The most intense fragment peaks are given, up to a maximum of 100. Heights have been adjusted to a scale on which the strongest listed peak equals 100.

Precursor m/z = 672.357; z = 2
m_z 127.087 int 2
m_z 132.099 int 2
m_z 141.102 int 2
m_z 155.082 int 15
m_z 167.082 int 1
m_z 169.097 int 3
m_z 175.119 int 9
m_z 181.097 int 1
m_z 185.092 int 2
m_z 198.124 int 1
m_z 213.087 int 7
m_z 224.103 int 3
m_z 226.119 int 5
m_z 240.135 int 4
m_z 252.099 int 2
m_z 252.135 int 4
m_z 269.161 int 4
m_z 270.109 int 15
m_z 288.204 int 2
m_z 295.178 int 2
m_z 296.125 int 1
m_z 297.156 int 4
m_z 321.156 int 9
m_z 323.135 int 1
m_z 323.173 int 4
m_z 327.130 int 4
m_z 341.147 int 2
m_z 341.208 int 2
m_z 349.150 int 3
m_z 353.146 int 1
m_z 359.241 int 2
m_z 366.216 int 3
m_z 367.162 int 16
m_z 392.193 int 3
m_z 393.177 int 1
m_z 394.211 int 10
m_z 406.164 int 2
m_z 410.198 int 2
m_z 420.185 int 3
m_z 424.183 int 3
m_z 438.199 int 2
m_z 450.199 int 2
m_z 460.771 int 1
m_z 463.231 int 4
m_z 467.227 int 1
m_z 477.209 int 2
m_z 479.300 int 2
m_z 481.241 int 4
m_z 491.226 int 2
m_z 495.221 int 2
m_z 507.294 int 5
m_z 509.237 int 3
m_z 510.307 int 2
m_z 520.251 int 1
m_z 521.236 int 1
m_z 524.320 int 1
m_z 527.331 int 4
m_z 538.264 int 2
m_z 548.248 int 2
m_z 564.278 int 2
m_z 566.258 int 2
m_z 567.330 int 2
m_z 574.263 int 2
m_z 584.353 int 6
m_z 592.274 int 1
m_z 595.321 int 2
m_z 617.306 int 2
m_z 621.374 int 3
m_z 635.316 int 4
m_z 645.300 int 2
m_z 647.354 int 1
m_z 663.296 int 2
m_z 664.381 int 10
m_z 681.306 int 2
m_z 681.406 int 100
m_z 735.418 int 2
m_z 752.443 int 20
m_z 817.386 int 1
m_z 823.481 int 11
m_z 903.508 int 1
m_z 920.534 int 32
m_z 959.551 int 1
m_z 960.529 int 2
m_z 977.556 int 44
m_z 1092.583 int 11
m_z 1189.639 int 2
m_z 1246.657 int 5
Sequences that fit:
- PGPDGPAAPGPAAIR, 0.99
Mods: none
Chemical formula: C59H94N18O18
Theoretical neutral mass: 1342.6993 Da
Backbone bonds with an ion: 13 of 14
Source protein: Spermidine synthase (Srm, Q64674)
Residues: 3-17
Measured neutral mass: 1342.699 Da
Specificity: one end was not made by the enzyme
Marked peaks: a2 127.087 | internal PA-CO 141.102 | b2 155.082 | internal PA 169.097 | y1 175.119 | internal PD-CO 185.092 | internal PD 213.087 | internal GPA 226.119 | internal PAA 240.135 | b3 252.135 | internal GPD 270.109 | y2 288.204 | internal GPAA 297.156 | internal APGP 323.173 | internal GPDG 327.130 | internal DGPA 341.147 | y7++ 341.208 | b4-H2O 349.150 | y3 359.241 | b4 367.162 | internal PAAPG 394.211 | b5 424.183 | internal PDGPA 438.199 | y10++ 460.771 | internal PGPAAI 507.294 | internal PDGPAA 509.237 | y5-NH3 510.307 | b6 521.236 | y5 527.331 | a7 564.278 | y6-NH3 567.330 | b7-H2O 574.263 | y6 584.353 | b7 592.274 | y13++ 595.321 | b8-H2O 645.300 | y7-NH3 664.381 | y7 681.406 | y8-NH3 735.418 | y8 752.443 | b10 817.386 | y9 823.481 | y10-NH3 903.508 | y10 920.534 | y11-NH3 960.529 | y11 977.556 | y12 1092.583 | y13 1189.639 | y14 1246.657

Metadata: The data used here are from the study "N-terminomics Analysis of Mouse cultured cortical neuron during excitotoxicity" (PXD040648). Origin (species): Mus musculus. The sample: strain: C57BL/6; material: primary cortical neurons (embryonic, 7 days in vitro); medium: neurobasal medium with B27; extract: N-terminal peptide enrichment (TAILS); fraction: fraction 1. Digestion protease: trypsin. Mass spectrometer: LTQ Orbitrap. Fragmentation method: HCD.